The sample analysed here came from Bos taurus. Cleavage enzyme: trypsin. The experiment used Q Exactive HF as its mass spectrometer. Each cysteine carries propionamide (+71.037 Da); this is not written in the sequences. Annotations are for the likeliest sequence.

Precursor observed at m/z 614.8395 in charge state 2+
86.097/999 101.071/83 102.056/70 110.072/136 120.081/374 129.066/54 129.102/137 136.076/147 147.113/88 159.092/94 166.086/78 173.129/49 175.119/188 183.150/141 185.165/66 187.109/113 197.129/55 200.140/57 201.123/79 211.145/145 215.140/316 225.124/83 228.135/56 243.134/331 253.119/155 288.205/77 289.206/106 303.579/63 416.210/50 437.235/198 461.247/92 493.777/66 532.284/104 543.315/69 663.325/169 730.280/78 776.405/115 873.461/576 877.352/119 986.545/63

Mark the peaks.
immonium L/I	86.10
int(AG-CO)	101.07
a1	102.06
int(AG)	129.07
y1	175.12
int(LP-CO)	183.15
int(LP)	211.15
a2	215.14
b2-H2O	225.12
b2	243.13
y9++	437.24
y5	461.25
y10++	493.78
y6	532.28
y7	663.33
y8	776.41
y9	873.46
y10	986.55

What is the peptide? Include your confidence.
EILPLMAAAGSR, secure, 99%

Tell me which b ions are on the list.
b2.

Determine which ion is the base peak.
m/z 86.097 is assigned as immonium L/I, that is, the immonium ion of leucine or isoleucine.

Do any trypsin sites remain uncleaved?
No missed cleavages.

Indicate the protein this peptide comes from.
NLR family member X1 (NLRX1, A7MB19), residues 225 to 236.